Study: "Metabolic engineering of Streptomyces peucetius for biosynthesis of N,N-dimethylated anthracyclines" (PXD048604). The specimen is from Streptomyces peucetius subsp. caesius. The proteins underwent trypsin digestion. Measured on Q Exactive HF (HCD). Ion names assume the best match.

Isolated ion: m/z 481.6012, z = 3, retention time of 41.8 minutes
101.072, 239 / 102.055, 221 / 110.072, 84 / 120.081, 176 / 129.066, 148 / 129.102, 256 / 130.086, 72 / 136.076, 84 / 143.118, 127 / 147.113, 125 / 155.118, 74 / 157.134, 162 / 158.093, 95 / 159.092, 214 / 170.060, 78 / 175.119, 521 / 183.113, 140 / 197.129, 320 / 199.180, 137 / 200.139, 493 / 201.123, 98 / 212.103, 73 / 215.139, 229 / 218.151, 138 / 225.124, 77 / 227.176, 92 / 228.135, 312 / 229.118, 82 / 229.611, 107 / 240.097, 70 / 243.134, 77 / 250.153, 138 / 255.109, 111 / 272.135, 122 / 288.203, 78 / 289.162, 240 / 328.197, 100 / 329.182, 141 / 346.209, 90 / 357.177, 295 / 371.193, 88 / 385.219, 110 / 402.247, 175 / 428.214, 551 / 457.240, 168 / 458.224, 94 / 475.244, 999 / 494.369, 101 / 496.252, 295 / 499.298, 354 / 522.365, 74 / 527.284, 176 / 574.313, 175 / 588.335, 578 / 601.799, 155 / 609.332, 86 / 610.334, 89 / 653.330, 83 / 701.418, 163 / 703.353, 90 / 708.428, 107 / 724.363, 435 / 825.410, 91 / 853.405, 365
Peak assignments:
| m/z | ion |
|---|---|
| 588.335 | y5 |
| 428.214 | b4 |
| 200.139 | a2 |
| 724.363 | b8-H2O |
| 228.135 | b2 |
| 357.177 | b3 |
| 129.102 | y1-H2O |
| 101.072 | a1 |
| 215.139 | internal-LE-CO |
| 102.055 | imm E |
| 527.284 | b5 |
| 457.240 | y4-H2O |
| 701.418 | y6 |
| 129.066 | b1 |
| 329.182 | a3 |
| 218.151 | y2 |
| 199.180 | internal-LL-CO |
| 147.113 | y1 |
| 328.197 | y3-H2O |
| 201.123 | y2-NH3 |
| 458.224 | y4-NH3 |
| 227.176 | internal-LL |
| 346.209 | y3 |
| 371.193 | internal-LEQ |
| 653.330 | b7-H2O |
| 229.118 | internal-VE |
| 243.134 | internal-LE |
| 225.124 | internal-LE-H2O |
| 130.086 | y1-NH3 |
Interpretation: [Carbamidomethyl]-AVEAVSGALLEQAK
Match confidence: 90%
Monoisotopic mass: 1441.7777 Da; Precursor mass error: +2.8 ppm; Backbone bonds with an ion: 10 of 13; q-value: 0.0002; Protein: Chaperonin GroEL (groL, A0ABY6I7C9); Position in protein: 122-135; Residues the ladder does not order: S6-A8, L10-E11